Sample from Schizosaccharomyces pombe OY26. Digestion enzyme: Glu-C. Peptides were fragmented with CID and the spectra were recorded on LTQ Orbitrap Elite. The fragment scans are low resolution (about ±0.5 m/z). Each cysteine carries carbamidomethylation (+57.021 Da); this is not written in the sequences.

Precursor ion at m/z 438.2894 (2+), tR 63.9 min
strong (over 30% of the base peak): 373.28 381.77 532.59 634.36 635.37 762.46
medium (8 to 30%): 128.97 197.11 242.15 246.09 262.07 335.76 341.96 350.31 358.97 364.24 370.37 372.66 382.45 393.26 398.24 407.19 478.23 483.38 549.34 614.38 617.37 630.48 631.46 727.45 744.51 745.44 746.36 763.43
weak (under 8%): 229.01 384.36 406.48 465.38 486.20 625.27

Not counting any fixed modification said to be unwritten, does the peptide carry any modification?
The answer is no.

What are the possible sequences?
* LKKIFNI: almost certain, 99%

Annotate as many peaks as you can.
y2	246.09
y3	393.26
y5	634.36
y6	762.46
y6(2+)	381.77
b2	242.15
b3	370.37
b4	483.38
b5	630.48
b6	744.51
y2-17	229.01
y5-17	617.37
y6-17	745.44
b4-18	465.38
b6-17	727.45
b5 13C	631.46
y5 13C	635.37
y6-17 13C	746.36
y6 13C	763.43

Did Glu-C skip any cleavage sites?
Zero missed sites.

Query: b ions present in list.
b2, b3, b4, b5 and b6.

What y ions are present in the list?
y2, y3, y5 and y6.

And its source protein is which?
Phosphomannomutase (pmm1, Q9UTJ2), residues 251 to 257.